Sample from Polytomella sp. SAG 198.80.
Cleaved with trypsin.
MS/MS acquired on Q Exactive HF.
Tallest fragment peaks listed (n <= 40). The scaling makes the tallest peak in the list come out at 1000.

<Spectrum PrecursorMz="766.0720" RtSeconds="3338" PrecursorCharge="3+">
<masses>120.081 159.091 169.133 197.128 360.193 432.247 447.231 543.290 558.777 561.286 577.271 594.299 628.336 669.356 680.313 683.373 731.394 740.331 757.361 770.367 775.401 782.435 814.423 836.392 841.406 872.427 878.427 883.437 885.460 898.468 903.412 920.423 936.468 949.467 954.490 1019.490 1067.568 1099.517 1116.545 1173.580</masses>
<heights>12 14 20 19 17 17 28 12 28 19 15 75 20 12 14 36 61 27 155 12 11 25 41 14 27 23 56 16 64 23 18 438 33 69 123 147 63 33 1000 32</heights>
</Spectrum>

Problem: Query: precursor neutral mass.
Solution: By the relation M = (m/z − 1.00728) × 3, M is 2295.194 Da.

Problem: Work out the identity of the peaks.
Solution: 447.231: y4 | 594.299: y5 +F | 757.361: y6 +Y | 920.423: y7 +Y | 1019.490: y8 +V | 1116.545: y9 +P | 558.777: y9++ | 683.373: b6 | 782.435: b7 +V | 954.490: b9 +DG | 1067.568: b10 +I | 577.271: y5-NH3 | 740.331: y6-NH3 | 1099.517: y9-NH3 | 936.468: b9-H2O | 169.133: internal PV-CO | 197.128: internal PV | 360.193: internal PVY | 120.081: immonium F

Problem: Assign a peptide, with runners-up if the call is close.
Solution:
- IALEQQVDGIIPVYYFGQSR, probability 0.99

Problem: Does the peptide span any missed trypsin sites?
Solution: None were missed.

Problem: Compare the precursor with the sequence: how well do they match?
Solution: Taking 766.0706 as the calculated m/z, the error equals +1.8 ppm.

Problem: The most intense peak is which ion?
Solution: m/z 1116.545 is due to y9, that is, the last 9 residues (PVYYFGQSR), charge 1+.